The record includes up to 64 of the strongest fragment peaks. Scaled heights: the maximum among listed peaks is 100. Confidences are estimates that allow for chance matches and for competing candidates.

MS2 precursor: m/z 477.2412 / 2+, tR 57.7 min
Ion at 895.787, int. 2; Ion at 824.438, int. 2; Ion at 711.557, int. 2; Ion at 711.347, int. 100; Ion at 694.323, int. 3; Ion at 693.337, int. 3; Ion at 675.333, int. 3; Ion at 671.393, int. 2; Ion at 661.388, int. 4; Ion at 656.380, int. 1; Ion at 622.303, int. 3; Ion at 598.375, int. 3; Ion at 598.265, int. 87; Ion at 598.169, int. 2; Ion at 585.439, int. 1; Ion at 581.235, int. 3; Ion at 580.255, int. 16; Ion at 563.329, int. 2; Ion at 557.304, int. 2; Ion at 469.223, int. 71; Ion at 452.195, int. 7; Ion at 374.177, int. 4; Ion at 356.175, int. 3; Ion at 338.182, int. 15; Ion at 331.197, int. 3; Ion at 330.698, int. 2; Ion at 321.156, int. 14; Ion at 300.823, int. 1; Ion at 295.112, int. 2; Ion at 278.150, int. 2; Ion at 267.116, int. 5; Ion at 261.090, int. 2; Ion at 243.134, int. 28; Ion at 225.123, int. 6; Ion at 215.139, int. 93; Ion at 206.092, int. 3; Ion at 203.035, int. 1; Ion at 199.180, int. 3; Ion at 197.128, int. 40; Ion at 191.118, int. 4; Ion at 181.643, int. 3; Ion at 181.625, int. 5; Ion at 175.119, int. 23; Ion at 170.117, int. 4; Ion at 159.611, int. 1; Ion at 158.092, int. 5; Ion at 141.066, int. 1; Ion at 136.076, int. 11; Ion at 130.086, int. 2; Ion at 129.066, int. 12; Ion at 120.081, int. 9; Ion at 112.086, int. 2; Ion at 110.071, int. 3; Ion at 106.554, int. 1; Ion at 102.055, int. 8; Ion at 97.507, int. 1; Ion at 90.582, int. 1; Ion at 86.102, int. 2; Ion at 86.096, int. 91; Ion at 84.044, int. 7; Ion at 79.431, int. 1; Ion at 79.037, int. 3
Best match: EILEMYR (confident)
Modifications: none; Mass error: -1.0 ppm; Intensity explained: 82%; Bond coverage: 6 of 6; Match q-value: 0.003; Precursor neutral mass: 952.468 Da; Cleavage: one end was not made by the enzyme; Order not shown by the fragments: none
Fragment matches:
- E-H2O immonium, 84.044
- L/I immonium, 86.096
- a1+, 102.055
- R-NH3 immonium, 112.086
- Y immonium, 136.076
- y1-NH3+, 158.092
- y1+, 175.119
- a2+, 215.139
- b2-H2O+, 225.123
- b2+, 243.134
- internal-EM, 261.090
- internal-MY-CO, 267.116
- internal-MY, 295.112
- y2-NH3+, 321.156
- y2+, 338.182
- y5++, 356.175
- internal-LEM, 374.177
- y3-NH3+, 452.195
- y3+, 469.223
- y4-H2O+, 580.255
- y4-NH3+, 581.235
- y4+, 598.265
- y5-H2O+, 693.337
- y5-NH3+, 694.323
- y5+, 711.347
- y6+, 824.438

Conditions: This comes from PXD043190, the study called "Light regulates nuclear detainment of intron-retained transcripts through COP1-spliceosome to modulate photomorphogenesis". The material is from Arabidopsis thaliana. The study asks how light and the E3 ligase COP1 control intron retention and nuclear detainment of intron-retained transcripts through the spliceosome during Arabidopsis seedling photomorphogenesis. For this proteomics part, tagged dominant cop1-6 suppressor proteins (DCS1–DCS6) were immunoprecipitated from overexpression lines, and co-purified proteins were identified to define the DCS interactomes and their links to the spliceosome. The sample: genotype: DCS1 overexpression (YFP tag); treatment: immunoprecipitation bait DCS1 (YFP tag). The protein sample was treated with trypsin for digestion. Spectra were acquired by HCD fragmentation; the instrument was Orbitrap Fusion.